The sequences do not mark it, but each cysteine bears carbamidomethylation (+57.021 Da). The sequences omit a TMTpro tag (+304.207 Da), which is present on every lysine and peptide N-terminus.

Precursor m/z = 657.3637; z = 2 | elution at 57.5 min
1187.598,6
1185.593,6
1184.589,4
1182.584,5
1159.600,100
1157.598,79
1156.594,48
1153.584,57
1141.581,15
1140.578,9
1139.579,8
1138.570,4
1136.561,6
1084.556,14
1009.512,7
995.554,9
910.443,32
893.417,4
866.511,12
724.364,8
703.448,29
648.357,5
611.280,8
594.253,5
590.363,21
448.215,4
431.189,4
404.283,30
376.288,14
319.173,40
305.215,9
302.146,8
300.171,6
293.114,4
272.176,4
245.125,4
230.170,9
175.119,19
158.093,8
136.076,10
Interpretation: VWLYEGSR, probability 99%
PTMs: only the fixed ones
Formula: C55[13C]7H93N13[15N]2O16
Error: +2.1 ppm
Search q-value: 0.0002
Source protein: Carnitine O-palmitoyltransferase 1, muscle isoform (Cpt1b, Q924X2)
Protein positions: 346-353
Order not shown by the fragments: G6-S7
Assignments: 319.17 -> y3, 910.44 -> y7, 404.28 -> b1, 703.45 -> b3, 590.36 -> b2, 175.12 -> y1, 376.29 -> a1, 866.51 -> b4, 136.08 -> imm Y, 995.55 -> b5, 305.22 -> cleaved tag, 724.36 -> y6, 611.28 -> y5, 158.09 -> y1-17, 302.15 -> y3-17, 300.17 -> internal WL, 648.36 -> parent-18^2+, 594.25 -> y5-17, 448.22 -> y4, 431.19 -> y4-17, 245.13 -> y2-17, 893.42 -> y7-17, 293.11 -> internal YE, 272.18 -> internal WL-28

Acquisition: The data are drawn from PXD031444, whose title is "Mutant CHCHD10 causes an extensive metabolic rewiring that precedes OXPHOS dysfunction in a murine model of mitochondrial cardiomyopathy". Sample: Mus musculus. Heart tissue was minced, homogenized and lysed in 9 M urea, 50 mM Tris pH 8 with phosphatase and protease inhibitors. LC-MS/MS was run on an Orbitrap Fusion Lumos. Protease: trypsin. The measurements used Orbitrap Fusion Lumos as the mass spectrometer and HCD for fragmentation.